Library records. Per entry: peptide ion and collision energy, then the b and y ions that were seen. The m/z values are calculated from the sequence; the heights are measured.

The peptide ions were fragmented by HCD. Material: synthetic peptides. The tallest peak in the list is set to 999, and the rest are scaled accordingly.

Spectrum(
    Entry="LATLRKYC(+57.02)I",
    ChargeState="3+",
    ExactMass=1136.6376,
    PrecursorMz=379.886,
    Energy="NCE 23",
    peaks=[
    (132.102, 70, "y1"),
    (185.128, 59, "b2"),
    (292.133, 33, "y2"),
    (426.742, 34, "y6^2"),
    (477.266, 440, "y7^2"),
    (503.779, 123, "b8^2"),
    (512.784, 999, "y8^2")
]
)

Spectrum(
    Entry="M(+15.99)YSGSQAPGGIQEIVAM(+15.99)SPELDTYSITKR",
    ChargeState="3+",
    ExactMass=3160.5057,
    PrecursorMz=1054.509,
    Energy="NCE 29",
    peaks=[
    (175.119, 120, "y1"),
    (303.214, 31, "y2"),
    (311.106, 347, "b2"),
    (398.138, 163, "b3"),
    (404.262, 65, "y3"),
    (517.346, 39, "y4"),
    (542.192, 45, "b5"),
    (604.378, 62, "y5"),
    (661.851, 247, "y11^2"),
    (670.250, 95, "b6"),
    (705.367, 98, "y12^2"),
    (741.287, 252, "b7"),
    (767.441, 41, "y6"),
    (814.403, 102, "y14^2"),
    (863.938, 44, "y15^2"),
    (868.489, 166, "y7"),
    (983.516, 134, "y8"),
    (1065.467, 67, "b11"),
    (1096.600, 66, "y9"),
    (1211.120, 999, "y22^2"),
    (1246.639, 245, "y23^2"),
    (1310.668, 53, "y24^2"),
    (1322.695, 363, "y11"),
    (1354.184, 54, "y25^2"),
    (1382.695, 107, "y26^2"),
    (1409.727, 235, "y12"),
    (1627.800, 114, "y14")
]
)

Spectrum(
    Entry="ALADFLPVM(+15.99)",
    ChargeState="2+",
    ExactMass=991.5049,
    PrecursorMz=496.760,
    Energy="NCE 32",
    peaks=[
    (166.053, 877, "y1"),
    (185.128, 235, "b2"),
    (265.122, 137, "y2"),
    (362.174, 999, "y3"),
    (371.193, 96, "b4"),
    (475.258, 91, "y4"),
    (518.261, 151, "b5"),
    (631.345, 75, "b6")
]
)

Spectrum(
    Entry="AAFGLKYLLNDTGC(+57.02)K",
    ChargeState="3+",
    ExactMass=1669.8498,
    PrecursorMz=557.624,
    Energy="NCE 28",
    peaks=[
    (143.081, 320, "b2"),
    (147.113, 63, "y1"),
    (290.150, 49, "b3"),
    (307.143, 48, "y2"),
    (347.171, 41, "b4"),
    (347.645, 63, "y6^2"),
    (364.165, 153, "y3"),
    (404.187, 72, "y7^2"),
    (432.753, 9, "b8^2"),
    (460.255, 58, "b5"),
    (465.213, 324, "y4"),
    (546.316, 11, "b10^2"),
    (580.240, 299, "y5"),
    (588.350, 32, "b6"),
    (603.830, 19, "b11^2"),
    (606.308, 160, "y10^2"),
    (654.353, 26, "b12^2"),
    (662.850, 147, "y11^2"),
    (691.361, 654, "y12^2"),
    (694.282, 676, "y6"),
    (751.414, 218, "b7"),
    (764.895, 999, "y13^2"),
    (800.414, 121, "y14^2"),
    (807.367, 197, "y7"),
    (864.498, 284, "b8"),
    (920.451, 92, "y8"),
    (977.582, 66, "b9"),
    (1083.514, 119, "y9"),
    (1211.609, 17, "y10")
]
)